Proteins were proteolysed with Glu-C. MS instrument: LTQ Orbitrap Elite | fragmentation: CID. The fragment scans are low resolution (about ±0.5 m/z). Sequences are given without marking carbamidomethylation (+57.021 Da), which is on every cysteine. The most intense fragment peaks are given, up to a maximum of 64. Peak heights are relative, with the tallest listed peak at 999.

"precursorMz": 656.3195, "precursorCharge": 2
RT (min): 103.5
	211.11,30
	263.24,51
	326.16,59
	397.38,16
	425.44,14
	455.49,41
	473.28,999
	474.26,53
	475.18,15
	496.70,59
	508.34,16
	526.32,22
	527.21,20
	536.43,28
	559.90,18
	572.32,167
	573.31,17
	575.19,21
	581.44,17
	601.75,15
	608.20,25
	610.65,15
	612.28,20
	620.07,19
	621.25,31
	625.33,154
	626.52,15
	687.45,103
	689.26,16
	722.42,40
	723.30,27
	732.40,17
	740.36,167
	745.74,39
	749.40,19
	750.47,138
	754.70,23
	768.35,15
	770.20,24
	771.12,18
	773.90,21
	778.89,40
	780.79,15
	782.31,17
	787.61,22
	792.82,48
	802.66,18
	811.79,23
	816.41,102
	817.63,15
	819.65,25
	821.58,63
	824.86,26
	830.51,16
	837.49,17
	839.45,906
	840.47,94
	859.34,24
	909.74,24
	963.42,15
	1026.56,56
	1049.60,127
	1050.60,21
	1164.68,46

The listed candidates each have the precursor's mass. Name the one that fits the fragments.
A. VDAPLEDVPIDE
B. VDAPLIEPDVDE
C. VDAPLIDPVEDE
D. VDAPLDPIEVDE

A (VDAPLEDVPIDE). b and y ions matched in the spectrum: 12 for A, 6 for B, 7 for C and 7 for D.

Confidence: 0.99
Peak identities:
263.24 → y2
473.28 → y4
572.32 → y5
687.45 → y6
816.41 → y7
1026.56 → y9
625.33 → b6
740.36 → b7
839.45 → b8
1049.60 → b10
1164.68 → b11
722.42 → b7-H2O
821.58 → b8-H2O
474.26 → y4 M+1
573.31 → y5 M+1
626.52 → b6 M+1
840.47 → b8 M+1
1050.60 → b10 M+1